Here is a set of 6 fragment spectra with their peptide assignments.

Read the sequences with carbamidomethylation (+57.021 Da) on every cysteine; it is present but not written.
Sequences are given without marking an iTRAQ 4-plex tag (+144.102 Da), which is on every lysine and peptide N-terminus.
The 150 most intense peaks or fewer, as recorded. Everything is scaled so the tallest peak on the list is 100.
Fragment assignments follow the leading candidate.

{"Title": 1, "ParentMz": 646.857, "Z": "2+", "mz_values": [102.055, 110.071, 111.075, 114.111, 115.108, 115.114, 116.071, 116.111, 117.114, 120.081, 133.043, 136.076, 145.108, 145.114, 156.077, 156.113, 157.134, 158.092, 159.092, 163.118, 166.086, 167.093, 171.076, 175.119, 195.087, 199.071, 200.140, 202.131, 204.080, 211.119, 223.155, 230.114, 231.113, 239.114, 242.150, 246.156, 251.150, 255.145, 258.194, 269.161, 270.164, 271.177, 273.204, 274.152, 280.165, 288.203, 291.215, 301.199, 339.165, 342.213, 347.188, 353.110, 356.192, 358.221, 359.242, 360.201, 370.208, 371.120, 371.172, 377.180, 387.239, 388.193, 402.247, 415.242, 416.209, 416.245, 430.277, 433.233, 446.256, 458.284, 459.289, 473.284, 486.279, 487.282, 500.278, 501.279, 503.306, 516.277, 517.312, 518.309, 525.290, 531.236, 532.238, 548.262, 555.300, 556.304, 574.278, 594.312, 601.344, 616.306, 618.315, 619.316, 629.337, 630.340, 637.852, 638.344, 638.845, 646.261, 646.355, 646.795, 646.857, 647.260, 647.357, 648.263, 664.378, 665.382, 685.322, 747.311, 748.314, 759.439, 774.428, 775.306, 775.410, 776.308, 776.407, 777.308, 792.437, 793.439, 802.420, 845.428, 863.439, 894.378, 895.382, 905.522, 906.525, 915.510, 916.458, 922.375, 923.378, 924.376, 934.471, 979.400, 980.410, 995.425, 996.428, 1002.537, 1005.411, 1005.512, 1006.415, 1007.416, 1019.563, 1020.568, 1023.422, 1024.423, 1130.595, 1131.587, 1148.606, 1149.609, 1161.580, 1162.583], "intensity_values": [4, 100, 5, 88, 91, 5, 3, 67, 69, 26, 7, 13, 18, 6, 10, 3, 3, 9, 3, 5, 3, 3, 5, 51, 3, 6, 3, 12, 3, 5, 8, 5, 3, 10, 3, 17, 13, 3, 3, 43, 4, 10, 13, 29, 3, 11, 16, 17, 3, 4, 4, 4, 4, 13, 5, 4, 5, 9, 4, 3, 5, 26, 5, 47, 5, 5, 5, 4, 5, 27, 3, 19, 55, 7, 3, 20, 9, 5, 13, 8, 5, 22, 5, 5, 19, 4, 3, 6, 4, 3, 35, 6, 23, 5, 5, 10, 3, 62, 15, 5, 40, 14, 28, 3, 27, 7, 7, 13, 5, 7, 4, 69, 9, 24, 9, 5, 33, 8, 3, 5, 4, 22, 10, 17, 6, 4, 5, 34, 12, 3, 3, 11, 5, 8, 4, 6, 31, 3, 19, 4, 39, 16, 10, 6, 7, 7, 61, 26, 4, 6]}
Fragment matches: 175.12 is y1, 288.20 is y2, 359.24 is y3, 430.28 is y4, 517.31 is y5, 664.38 is y6, 792.44 is y7, 905.52 is y8, 1019.56 is y9, 274.15 is b1, 388.19 is b2, 501.28 is b3, 629.34 is b4, 776.41 is b5, 863.44 is b6, 934.47 is b7, 1005.51 is b8, 158.09 is y1-NH3, 271.18 is y2-NH3, 342.21 is y3-NH3, 500.28 is y5-NH3, 774.43 is y7-H2O, 775.41 is y7-NH3, 1002.54 is y9-NH3, 371.17 is b2-NH3, 845.43 is b6-H2O, 916.46 is b7-H2O, 246.16 is a1, 360.20 is a2, 473.28 is a3, 601.34 is a4, 637.85 is parent-H2O^2+, 638.34 is parent-NH3^2+, 646.86 is parent^2+, 230.11 is internal SAA, 356.19 is internal NLQ, 377.18 is internal FSAA, 102.06 is immonium E, 120.08 is immonium F, 145.11 is intact tag, 114.11 is reporter, 115.11 is reporter, 115.11 is reporter, 116.11 is reporter, 117.11 is reporter, 630.34 is b4 isotope, 638.85 is parent-NH3^2+ isotope, 647.36 is parent^2+ isotope, 665.38 is y6 isotope, 793.44 is y7 isotope, 906.53 is y8 isotope, 1020.57 is y9 isotope
Proposed peptide: ENLQFSAALR (very high, 99%)
Bond coverage: 9 of 9
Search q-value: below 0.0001

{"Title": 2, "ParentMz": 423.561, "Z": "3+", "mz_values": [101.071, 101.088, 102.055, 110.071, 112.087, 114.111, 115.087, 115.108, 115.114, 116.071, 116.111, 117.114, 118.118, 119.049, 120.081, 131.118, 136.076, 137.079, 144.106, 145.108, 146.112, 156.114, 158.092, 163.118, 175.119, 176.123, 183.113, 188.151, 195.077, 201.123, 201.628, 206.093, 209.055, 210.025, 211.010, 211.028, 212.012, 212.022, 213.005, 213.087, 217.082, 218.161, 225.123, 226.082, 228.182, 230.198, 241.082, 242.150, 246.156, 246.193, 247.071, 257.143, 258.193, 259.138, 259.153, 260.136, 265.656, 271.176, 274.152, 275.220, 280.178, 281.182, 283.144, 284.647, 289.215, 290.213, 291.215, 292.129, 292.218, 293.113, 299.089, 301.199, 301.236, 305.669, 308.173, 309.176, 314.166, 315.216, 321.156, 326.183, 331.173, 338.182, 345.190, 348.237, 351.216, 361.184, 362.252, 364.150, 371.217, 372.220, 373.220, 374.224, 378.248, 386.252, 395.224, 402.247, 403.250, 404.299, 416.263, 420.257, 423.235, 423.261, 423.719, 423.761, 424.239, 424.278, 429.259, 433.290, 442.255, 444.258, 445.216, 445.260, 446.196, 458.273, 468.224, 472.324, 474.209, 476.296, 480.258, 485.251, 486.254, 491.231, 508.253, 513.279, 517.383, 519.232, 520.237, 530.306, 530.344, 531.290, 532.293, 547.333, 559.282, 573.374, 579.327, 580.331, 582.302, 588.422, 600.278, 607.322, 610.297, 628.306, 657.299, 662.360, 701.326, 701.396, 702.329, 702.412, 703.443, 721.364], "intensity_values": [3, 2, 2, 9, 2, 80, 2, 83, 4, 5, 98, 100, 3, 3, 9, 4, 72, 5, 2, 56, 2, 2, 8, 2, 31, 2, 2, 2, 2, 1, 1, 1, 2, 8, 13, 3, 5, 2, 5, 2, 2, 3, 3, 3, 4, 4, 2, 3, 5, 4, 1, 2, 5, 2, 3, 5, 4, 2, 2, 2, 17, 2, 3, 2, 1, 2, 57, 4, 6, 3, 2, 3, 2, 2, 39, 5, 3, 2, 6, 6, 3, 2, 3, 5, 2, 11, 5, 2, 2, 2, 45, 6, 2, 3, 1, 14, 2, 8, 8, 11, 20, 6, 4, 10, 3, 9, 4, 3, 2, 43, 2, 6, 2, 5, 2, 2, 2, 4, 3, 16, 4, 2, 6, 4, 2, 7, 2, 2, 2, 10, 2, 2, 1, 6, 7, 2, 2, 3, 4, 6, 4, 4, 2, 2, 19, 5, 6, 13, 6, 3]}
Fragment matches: 291.22 is y1, 420.26 is y2, 662.36 is y4, 258.19 is b1, 373.22 is b2, 444.26 is b3, 607.32 is b4, 721.36 is b5, 402.25 is y2-H2O, 201.63 is y2-H2O^2+, 530.31 is y3-H2O, 531.29 is y3-NH3, 265.66 is y3-H2O^2+, 230.20 is a1, 416.26 is a3, 579.33 is a4, 101.07 is immonium Q, 102.06 is immonium E, 136.08 is immonium Y, 145.11 is intact tag, 114.11 is reporter, 115.11 is reporter, 115.11 is reporter, 116.11 is reporter, 117.11 is reporter, 118.12 is reporter isotope, 137.08 is immonium Y isotope, 146.11 is intact tag isotope, 292.22 is y1 isotope, 374.22 is b2 isotope, 403.25 is y2-H2O isotope, 445.26 is b3 isotope, 532.29 is y3-NH3 isotope, 580.33 is a4 isotope
Proposed peptide: LDAYNQEK (very high, 99%)
Bond coverage: 7 of 7
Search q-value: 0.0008

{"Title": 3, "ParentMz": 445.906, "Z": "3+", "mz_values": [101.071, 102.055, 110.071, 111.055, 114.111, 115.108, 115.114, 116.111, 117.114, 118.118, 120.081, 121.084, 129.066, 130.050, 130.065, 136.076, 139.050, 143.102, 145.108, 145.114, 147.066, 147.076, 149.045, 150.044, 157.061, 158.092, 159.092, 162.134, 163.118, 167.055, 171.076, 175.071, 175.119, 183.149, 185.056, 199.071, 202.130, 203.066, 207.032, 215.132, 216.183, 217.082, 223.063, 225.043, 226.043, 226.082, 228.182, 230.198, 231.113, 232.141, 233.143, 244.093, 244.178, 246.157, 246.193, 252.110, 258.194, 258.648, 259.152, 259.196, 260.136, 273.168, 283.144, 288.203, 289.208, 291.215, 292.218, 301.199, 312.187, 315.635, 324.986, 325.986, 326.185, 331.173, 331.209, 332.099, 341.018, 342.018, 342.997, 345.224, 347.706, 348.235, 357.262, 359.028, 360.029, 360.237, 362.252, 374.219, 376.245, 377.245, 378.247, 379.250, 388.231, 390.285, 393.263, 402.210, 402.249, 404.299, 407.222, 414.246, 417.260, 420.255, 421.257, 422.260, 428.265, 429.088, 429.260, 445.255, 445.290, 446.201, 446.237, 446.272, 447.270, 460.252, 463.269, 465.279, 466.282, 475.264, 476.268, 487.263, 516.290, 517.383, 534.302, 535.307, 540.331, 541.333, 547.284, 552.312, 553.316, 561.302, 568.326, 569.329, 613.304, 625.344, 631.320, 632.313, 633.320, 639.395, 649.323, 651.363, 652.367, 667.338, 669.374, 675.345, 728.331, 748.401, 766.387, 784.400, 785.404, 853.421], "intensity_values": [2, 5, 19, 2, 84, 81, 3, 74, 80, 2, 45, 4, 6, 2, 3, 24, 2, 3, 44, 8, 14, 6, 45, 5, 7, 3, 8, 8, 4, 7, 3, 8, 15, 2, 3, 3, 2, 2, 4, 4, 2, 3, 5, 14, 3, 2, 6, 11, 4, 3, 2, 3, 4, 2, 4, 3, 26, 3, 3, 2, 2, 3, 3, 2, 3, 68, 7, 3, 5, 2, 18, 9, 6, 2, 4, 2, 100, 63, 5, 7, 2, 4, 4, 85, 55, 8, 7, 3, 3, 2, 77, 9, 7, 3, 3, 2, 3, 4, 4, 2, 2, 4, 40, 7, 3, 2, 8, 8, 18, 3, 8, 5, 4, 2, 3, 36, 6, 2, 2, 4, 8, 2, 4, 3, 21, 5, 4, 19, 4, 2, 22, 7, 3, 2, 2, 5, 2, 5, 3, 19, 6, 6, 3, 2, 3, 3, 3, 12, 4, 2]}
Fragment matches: 291.22 is y1, 378.25 is y2, 465.28 is y3, 552.31 is y4, 667.34 is y5, 258.19 is b1, 421.26 is b2, 568.33 is b3, 669.37 is b4, 784.40 is b5, 360.24 is y2-H2O, 447.27 is y3-H2O, 534.30 is y4-H2O, 649.32 is y5-H2O, 651.36 is b4-H2O, 766.39 is b5-H2O, 853.42 is b6-H2O, 230.20 is a1, 393.26 is a2, 540.33 is a3, 147.08 is internal SS-CO, 157.06 is internal SS-H2O, 175.07 is internal SS, 185.06 is internal DS-H2O, 199.07 is internal TD-H2O, 203.07 is internal DS, 217.08 is internal TD, 120.08 is immonium F, 136.08 is immonium Y, 145.11 is intact tag, 114.11 is reporter, 115.11 is reporter, 115.11 is reporter, 116.11 is reporter, 117.11 is reporter, 118.12 is reporter isotope, 121.08 is immonium F isotope, 259.20 is b1 isotope, 292.22 is y1 isotope, 379.25 is y2 isotope, 422.26 is b2 isotope, 466.28 is y3 isotope, 541.33 is a3 isotope, 553.32 is y4 isotope, 569.33 is b3 isotope, 652.37 is b4-H2O isotope, 785.40 is b5 isotope
Proposed peptide: IYFTDSSSK (very high, 99%)
Bond coverage: 8 of 8
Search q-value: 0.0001

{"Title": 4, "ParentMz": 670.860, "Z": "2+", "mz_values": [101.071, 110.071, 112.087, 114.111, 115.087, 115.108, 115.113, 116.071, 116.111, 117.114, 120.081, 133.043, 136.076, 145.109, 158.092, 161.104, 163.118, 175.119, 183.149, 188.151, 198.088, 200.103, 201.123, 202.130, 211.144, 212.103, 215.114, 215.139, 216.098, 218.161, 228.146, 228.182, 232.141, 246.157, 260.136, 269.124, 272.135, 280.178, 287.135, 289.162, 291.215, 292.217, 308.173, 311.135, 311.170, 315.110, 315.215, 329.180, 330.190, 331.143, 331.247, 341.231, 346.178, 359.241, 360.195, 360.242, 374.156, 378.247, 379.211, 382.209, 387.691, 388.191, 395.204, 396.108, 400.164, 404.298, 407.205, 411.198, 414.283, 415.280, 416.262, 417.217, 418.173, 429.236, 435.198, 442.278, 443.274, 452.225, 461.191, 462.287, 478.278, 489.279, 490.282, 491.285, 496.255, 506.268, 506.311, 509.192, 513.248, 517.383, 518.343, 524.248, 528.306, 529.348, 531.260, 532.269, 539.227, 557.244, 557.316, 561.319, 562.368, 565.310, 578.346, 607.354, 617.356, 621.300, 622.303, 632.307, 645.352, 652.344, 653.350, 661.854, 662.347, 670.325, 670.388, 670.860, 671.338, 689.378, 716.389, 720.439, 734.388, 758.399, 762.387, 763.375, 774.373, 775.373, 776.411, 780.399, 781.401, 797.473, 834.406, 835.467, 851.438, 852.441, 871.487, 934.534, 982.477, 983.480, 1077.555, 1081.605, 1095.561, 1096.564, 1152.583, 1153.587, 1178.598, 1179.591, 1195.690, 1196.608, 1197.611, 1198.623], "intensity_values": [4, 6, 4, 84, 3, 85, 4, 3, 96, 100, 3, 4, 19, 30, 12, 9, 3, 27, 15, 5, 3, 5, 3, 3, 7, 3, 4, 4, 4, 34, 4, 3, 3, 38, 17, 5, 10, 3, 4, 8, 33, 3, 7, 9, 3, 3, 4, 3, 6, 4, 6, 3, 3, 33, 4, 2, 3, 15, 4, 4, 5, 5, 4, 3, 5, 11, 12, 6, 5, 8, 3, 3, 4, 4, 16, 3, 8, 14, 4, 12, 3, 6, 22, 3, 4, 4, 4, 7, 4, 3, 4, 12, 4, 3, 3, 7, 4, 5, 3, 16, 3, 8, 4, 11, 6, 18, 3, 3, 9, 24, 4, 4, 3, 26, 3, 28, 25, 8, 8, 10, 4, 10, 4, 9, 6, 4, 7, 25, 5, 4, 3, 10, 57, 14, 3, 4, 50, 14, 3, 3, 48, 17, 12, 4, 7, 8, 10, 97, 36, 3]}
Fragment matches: 175.12 is y1, 232.14 is y2, 289.16 is y3, 452.23 is y4, 565.31 is y5, 652.34 is y6, 780.40 is y7, 851.44 is y8, 982.48 is y9, 1095.56 is y10, 246.16 is b1, 359.24 is b2, 490.28 is b3, 561.32 is b4, 689.38 is b5, 776.41 is b6, 158.09 is y1-NH3, 215.11 is y2-NH3, 272.14 is y3-NH3, 435.20 is y4-NH3, 762.39 is y7-H2O, 763.38 is y7-NH3, 834.41 is y8-NH3, 417.22 is y8-H2O^2+, 1077.56 is y10-H2O, 341.23 is b2-H2O, 758.40 is b6-H2O, 871.49 is b7-H2O, 218.16 is a1, 331.25 is a2, 462.29 is a3, 661.85 is parent-H2O^2+, 662.35 is parent-NH3^2+, 670.86 is parent^2+, 198.09 is internal QS-H2O, 200.10 is internal AQ, 201.12 is internal SI, 216.10 is internal QS, 269.12 is internal AQS-H2O, 287.14 is internal AQS, 311.17 is internal QSI-H2O, 329.18 is internal QSI, 331.14 is internal MAQ, 418.17 is internal MAQS, 101.07 is immonium Q, 112.09 is immonium R-NH3, 136.08 is immonium Y, 145.11 is intact tag, 114.11 is reporter, 115.11 is reporter, 115.11 is reporter, 116.11 is reporter, 117.11 is reporter, 360.24 is b2 isotope, 491.29 is b3 isotope, 653.35 is y6 isotope, 781.40 is y7 isotope, 852.44 is y8 isotope, 983.48 is y9 isotope, 1096.56 is y10 isotope
Proposed peptide: TLMAQSIYGGR (very high, 99%)
Bond coverage: 10 of 10
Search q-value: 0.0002

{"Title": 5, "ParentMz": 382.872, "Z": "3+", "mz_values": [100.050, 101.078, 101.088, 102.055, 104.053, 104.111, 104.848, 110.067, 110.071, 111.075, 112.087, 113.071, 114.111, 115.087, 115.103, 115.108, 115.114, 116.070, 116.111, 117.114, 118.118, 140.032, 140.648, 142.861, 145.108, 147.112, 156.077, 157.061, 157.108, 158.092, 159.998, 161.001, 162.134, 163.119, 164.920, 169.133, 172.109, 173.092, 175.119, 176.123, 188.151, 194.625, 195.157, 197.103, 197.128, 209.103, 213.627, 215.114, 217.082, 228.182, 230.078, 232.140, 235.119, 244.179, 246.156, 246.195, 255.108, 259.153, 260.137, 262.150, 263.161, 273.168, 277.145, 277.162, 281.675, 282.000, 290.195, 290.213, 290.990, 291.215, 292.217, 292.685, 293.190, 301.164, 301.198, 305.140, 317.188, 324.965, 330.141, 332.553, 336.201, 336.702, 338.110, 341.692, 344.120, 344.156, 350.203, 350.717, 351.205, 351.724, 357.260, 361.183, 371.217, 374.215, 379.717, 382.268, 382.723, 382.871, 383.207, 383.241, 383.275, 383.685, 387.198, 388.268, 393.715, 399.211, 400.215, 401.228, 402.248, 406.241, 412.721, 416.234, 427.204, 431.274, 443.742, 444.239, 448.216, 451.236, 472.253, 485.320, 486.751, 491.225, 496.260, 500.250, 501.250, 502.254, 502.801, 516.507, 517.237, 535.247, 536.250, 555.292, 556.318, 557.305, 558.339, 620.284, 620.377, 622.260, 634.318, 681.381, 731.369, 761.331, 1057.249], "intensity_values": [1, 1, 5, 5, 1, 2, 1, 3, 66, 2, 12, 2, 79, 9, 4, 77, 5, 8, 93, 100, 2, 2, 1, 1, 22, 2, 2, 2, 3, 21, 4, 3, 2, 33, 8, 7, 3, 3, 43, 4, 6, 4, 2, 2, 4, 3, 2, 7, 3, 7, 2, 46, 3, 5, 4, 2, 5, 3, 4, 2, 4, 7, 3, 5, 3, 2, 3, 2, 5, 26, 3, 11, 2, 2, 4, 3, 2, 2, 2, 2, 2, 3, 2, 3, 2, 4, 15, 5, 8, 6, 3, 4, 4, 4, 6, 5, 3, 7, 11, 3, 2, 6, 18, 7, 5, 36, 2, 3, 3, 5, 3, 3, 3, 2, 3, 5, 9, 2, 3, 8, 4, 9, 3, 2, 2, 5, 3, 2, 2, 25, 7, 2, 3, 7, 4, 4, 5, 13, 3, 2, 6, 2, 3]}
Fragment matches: 175.12 is y1, 232.14 is y2, 361.18 is y3, 448.22 is y4, 535.25 is y5, 634.32 is y6, 731.37 is y7, 444.24 is y8^2+, 260.14 is b1, 416.23 is b2, 350.20 is b5^2+, 393.72 is b6^2+, 486.75 is b8^2+, 157.11 is y1-H2O, 158.09 is y1-NH3, 215.11 is y2-NH3, 344.16 is y3-NH3, 517.24 is y5-H2O, 399.21 is b2-NH3, 496.26 is b3-NH3, 681.38 is b5-H2O, 382.87 is parent^3+, 102.06 is immonium E, 112.09 is immonium R-NH3, 145.11 is intact tag, 114.11 is reporter, 115.10 is reporter, 115.11 is reporter, 115.11 is reporter, 116.11 is reporter, 117.11 is reporter, 118.12 is reporter isotope, 176.12 is y1 isotope, 400.22 is b2-NH3 isotope, 536.25 is y5 isotope
Proposed peptide: DRPVSSEGR (very high, 99%)
Bond coverage: 8 of 8
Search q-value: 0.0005

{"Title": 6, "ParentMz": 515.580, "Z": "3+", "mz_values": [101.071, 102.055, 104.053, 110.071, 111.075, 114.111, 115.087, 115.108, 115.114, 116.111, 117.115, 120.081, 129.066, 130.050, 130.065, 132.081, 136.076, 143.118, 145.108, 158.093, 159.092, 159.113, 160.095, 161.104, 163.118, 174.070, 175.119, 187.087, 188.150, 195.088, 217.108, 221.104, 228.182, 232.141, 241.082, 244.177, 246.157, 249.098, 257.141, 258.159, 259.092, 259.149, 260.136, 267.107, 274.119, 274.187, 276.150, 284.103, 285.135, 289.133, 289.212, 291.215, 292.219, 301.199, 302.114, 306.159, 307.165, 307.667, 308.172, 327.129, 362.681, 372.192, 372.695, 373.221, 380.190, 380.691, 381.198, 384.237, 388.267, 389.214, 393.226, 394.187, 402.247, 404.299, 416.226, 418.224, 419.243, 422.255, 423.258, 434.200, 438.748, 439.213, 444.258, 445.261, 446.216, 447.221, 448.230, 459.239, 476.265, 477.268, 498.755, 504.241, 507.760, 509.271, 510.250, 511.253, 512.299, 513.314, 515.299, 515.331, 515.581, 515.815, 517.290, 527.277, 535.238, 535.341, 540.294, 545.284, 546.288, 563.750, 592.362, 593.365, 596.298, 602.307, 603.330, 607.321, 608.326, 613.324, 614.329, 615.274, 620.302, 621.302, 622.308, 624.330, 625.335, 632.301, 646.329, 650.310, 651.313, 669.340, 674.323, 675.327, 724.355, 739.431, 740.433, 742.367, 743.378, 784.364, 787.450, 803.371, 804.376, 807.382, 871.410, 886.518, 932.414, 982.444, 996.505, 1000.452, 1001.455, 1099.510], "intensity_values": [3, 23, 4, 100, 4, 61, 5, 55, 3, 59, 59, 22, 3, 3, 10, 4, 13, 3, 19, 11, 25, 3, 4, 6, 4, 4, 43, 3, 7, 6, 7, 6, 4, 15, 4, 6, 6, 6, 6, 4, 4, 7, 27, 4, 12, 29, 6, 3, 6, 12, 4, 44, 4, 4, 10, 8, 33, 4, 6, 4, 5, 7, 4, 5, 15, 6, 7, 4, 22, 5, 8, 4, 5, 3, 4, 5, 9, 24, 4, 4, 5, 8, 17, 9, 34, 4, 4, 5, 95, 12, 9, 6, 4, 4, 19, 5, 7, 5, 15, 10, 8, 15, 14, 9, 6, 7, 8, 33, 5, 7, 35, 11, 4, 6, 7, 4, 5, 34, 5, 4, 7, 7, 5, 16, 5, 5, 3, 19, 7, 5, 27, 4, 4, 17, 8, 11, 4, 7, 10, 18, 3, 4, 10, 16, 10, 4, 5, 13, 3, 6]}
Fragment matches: 175.12 is y1, 306.16 is y2, 419.24 is y3, 476.27 is y4, 613.32 is y5, 307.17 is y5^2+, 742.37 is y6, 871.41 is y7, 1000.45 is y8, 1099.51 is y9, 260.14 is b1, 446.22 is b2, 545.28 is b3, 674.32 is b4, 803.37 is b5, 932.41 is b6, 535.24 is b7^2+, 563.75 is b8^2+, 158.09 is y1-NH3, 289.13 is y2-NH3, 459.24 is y4-NH3, 596.30 is y5-NH3, 724.36 is y6-H2O, 362.68 is y6-H2O^2+, 982.44 is y8-H2O, 527.28 is b3-H2O, 232.14 is a1, 418.22 is a2, 517.29 is a3, 646.33 is a4, 515.58 is parent^3+, 195.09 is internal HG, 241.08 is internal EE-H2O, 249.10 is internal EH-H2O, 259.09 is internal EE, 267.11 is internal EH, 308.17 is internal HGL, 439.21 is internal HGLM, 102.06 is immonium E, 104.05 is immonium M, 110.07 is immonium H, 159.09 is immonium W, 145.11 is intact tag, 114.11 is reporter, 115.11 is reporter, 115.11 is reporter, 116.11 is reporter, 117.12 is reporter, 111.08 is immonium H isotope, 160.10 is immonium W isotope, 307.67 is y5^2+ isotope, 447.22 is b2 isotope, 477.27 is y4 isotope, 546.29 is b3 isotope, 614.33 is y5 isotope, 675.33 is b4 isotope, 804.38 is b5 isotope, 1001.46 is y8 isotope
Proposed peptide: DWVEEEHGLMR (very high, 99%)
Bond coverage: 10 of 10
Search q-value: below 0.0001

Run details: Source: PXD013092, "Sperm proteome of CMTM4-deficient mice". The sample was prepared from Mus musculus. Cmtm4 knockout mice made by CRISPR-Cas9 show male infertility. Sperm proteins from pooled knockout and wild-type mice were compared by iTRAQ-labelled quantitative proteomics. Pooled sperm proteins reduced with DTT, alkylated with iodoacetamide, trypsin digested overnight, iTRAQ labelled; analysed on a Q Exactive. Conditions of this sample: material: sperm; itraq mix: Cmtm4 knockout and wild type. Cleavage enzyme: trypsin. Data were collected on Q Exactive.